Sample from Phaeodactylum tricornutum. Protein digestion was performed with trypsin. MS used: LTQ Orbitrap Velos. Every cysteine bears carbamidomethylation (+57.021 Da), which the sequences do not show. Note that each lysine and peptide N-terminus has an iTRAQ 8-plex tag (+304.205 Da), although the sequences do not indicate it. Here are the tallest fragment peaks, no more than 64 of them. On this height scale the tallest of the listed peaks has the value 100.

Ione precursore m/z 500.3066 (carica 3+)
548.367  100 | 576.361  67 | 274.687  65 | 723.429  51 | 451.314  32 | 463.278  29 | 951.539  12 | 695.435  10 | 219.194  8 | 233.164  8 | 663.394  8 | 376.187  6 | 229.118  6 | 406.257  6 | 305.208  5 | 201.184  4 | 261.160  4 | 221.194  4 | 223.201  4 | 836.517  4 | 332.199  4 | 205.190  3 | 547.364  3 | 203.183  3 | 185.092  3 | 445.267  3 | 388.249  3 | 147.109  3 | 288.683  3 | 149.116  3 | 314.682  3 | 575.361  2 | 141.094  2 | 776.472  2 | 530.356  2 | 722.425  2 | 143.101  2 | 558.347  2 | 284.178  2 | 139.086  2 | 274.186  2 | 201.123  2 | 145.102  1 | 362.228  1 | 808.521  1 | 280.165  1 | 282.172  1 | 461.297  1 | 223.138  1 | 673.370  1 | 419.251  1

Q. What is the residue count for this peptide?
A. Its length is 8 residues.

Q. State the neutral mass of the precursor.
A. 1497.898 Da, which is the difference m/z − 1.00728 multiplied by 3.

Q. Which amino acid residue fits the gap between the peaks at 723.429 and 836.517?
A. With a residue mass of 113.084, leucine or isoleucine (L/I) matches the gap of 113.088.

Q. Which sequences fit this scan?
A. TGLFLDPK (confidence 99%)

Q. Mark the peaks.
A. y2 (548.37), b3 (576.36), y2²⁺ (274.69), b4 (723.43), y1 (451.31), b2 (463.28), b6 (951.54), a4 (695.44), int LF-CO (233.16), y3 (663.39), int LD (229.12), b1 (406.26), intact tag (305.21), int LF (261.16), b5 (836.52), y3²⁺ (332.20), b2-H2O (445.27), y4 (776.47), y2-H2O (530.36), b3-H2O (558.35), int LD-CO (201.12), a5 (808.52)

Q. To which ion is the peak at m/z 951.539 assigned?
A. m/z: 951.539 | Ion: b6 | Description: the first 6 residues (TGLFLD), charge 1+

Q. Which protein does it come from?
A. Oxygen-evolving enhancer protein 1 (PsbO, Q84XB9), residues 212 to 219 (not unique: other genes encoding it, 1).